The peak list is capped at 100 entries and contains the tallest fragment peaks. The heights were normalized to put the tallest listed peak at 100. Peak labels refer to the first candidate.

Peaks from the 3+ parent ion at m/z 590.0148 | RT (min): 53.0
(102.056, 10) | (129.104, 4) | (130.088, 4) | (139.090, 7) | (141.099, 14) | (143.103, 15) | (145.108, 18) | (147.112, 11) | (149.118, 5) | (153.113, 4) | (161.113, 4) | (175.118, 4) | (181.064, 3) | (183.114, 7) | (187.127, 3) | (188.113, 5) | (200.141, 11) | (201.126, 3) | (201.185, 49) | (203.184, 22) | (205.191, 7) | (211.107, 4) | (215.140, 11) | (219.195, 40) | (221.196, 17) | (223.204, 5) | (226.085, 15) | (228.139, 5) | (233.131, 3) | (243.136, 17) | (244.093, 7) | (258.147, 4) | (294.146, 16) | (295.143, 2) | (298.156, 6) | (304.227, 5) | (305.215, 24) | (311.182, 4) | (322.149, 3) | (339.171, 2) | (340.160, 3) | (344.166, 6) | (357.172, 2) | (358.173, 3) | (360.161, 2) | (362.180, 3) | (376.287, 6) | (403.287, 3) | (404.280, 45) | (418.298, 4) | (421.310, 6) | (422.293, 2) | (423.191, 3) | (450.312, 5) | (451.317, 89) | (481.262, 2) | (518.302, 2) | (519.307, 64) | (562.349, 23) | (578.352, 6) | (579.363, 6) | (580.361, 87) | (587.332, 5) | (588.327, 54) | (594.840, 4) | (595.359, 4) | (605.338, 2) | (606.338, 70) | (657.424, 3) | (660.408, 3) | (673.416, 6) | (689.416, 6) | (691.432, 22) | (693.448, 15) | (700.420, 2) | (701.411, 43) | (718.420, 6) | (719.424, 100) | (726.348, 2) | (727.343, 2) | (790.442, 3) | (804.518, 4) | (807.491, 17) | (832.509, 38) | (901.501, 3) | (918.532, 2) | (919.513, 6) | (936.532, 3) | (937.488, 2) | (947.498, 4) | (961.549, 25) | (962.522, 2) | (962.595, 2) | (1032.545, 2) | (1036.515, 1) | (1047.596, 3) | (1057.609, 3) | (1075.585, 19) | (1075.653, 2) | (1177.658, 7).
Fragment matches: 102.056 is imm(E); 215.140 is int(LE-CO); 243.136 is int(LE); 244.093 is int(EN); 305.215 is cleaved tag; 376.287 is a1; 404.280 is b1; 451.317 is y1; 519.307 is b2; 562.349 is y2-H2O; 578.352 is a3; 580.361 is y2; 588.327 is b3-H2O; 606.338 is b3; 691.432 is a4; 693.448 is y3; 701.411 is b4-H2O; 719.424 is b4; 804.518 is a5; 807.491 is y4; 832.509 is b5; 918.532 is y5-H2O; 919.513 is y5-NH3; 936.532 is y5; 961.549 is b6; 1047.596 is a7; 1075.585 is b7
Likeliest peptide: [iTRAQ8plex]-VDSLLENLEK[iTRAQ8plex], confident
Mods: an iTRAQ 8-plex tag on the N-terminus and an iTRAQ 8-plex tag on K10
Calculated mass: 1767.0239 Da
Mass error: -0.8 ppm
Share of listed intensity explained: 63%
Bond coverage: 9 of 9
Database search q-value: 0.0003
Order taken from the database: none

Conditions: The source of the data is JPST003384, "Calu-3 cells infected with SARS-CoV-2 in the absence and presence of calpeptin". The biological source of the sample is Homo sapiens. Recorded for this sample: strain: Calu-3; material: cells. Digestion was done with trypsin. Recorded on TripleTOF 5600.